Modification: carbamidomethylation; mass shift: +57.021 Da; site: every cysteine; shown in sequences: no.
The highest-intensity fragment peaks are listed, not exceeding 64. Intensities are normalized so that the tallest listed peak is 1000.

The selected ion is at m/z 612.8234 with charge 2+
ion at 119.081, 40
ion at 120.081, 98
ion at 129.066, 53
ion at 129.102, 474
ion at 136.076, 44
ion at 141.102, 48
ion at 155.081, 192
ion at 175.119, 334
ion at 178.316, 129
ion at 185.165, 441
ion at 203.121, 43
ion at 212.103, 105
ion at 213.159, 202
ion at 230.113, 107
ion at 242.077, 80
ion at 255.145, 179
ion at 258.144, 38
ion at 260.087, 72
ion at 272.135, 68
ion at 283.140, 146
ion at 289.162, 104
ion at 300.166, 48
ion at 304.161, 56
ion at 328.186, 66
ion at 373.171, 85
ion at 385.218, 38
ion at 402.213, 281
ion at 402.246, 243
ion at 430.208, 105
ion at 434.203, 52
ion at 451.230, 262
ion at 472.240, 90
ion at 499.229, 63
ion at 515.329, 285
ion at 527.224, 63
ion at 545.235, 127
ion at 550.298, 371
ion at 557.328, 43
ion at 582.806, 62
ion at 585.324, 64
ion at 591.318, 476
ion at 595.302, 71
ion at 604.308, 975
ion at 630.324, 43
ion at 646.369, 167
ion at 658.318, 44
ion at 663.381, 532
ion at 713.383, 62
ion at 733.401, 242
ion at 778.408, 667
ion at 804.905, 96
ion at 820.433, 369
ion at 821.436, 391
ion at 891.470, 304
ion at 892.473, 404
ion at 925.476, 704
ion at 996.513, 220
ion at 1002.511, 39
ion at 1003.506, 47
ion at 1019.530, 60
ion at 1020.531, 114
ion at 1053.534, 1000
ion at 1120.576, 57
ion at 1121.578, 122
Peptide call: [Carbamyl]-KGAFDLVFER
Confidence: fairly high, 90%
Modifications: carbamylation on the N-terminus; Matched intensity: 52%; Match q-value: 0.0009; Precursor neutral mass: 1223.632 Da
Annotation:
120.08 → F immonium
129.07 → internal-GA
175.12 → y1
185.17 → internal-LV-CO
212.10 → b2-NH3
213.16 → internal-LV
283.14 → b3-NH3
300.17 → b3
304.16 → y2
328.19 → internal-DLV
430.21 → b4-NH3
434.20 → y3-NH3
451.23 → y3
545.24 → b5-NH3
550.30 → y4
604.31 → precursor-NH3²⁺
658.32 → b6-NH3
663.38 → y5
778.41 → y6
925.48 → y7
996.51 → y8
1053.53 → y9

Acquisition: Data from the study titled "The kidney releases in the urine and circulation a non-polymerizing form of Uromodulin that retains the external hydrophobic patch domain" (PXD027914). Sample details: organism: Homo sapiens; method: Orbitrap Fusion Lumos, trypsin digest, EThcD. The proteins underwent trypsin digestion. For these spectra the fragmentation method was HCD.